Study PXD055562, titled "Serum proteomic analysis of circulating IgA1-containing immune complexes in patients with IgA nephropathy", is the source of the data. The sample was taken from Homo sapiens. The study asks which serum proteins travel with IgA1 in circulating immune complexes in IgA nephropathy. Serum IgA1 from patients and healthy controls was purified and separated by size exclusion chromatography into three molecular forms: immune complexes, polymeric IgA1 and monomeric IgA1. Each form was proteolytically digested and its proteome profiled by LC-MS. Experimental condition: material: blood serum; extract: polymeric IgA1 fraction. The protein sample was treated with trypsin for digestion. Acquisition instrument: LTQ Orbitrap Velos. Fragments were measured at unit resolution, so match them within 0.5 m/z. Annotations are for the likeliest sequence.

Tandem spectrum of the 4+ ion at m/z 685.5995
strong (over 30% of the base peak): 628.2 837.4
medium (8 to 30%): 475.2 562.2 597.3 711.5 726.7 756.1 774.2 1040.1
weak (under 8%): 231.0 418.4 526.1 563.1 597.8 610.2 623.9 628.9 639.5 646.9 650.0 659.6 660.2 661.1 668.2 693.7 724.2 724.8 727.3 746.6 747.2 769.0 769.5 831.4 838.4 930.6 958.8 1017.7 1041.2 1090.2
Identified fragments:
y23+++ 837.4
b19++ 1040.1
y13++ 711.5
b21+++ 756.1
b20+++ or y20-H2O+++ 726.7
y5 562.2
y11++ 597.3
b14++ 774.2
y4 475.2
y12++ 646.9
b5-H2O 526.1
b13++ 724.2
b2 231.0
y6 661.1
y5 isotope 563.1
Best match: VMPICLPSKDYAEVGRVGYVSGWGR [90%]
Molecular formula: C123H191N33O34S2; Explained intensity: 55%; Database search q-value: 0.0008; Precursor neutral mass: 2738.369 Da; Order taken from the database: V1-M2, P3-A12, G15-Y19, G22-R25